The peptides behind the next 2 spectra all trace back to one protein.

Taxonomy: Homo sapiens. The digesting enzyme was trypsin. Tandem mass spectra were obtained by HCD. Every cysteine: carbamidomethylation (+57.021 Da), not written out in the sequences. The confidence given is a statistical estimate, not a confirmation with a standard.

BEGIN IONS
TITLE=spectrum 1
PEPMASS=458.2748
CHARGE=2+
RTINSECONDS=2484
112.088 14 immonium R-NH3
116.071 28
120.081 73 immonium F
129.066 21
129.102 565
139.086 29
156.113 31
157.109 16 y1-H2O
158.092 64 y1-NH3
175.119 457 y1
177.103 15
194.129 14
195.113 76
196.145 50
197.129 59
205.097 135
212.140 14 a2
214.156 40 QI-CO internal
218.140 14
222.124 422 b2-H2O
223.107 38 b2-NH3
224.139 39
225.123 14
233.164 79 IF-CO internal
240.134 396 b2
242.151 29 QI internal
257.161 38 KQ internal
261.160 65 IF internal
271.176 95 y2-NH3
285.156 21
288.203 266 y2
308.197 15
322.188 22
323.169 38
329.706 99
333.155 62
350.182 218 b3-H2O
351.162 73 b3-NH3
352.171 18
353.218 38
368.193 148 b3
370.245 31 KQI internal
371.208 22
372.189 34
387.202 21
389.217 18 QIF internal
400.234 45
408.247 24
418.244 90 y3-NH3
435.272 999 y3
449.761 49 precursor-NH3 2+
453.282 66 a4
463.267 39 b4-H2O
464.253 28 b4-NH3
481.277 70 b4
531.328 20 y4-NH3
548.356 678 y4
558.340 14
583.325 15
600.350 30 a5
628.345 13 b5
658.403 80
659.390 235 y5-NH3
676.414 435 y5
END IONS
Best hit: (-17.03)-QKQIFLR (0.99)

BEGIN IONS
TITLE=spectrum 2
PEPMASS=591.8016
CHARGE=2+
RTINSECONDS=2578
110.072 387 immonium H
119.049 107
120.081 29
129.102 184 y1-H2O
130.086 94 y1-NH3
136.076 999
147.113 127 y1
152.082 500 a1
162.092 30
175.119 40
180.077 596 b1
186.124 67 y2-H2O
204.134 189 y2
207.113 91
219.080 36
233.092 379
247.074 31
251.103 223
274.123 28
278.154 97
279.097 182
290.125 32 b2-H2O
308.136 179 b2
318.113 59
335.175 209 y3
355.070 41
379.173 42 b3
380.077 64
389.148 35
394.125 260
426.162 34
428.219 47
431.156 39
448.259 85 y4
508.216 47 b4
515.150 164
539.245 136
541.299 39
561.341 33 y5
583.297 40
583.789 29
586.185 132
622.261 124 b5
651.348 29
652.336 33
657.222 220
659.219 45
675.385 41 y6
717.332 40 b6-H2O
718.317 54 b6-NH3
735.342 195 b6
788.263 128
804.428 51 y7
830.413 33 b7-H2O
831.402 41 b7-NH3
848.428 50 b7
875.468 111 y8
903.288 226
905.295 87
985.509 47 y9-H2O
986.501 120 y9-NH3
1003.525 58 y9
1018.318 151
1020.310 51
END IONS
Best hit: (+42.01)-HQAENLLMGK (0.99)

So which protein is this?
GRB2-related adapter protein 2 (GRAP2, O75791).

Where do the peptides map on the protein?
HQAENLLMGK (66-75), QKQIFLR (140-146).

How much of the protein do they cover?
Residue count: 17 covered of 330 total (5%).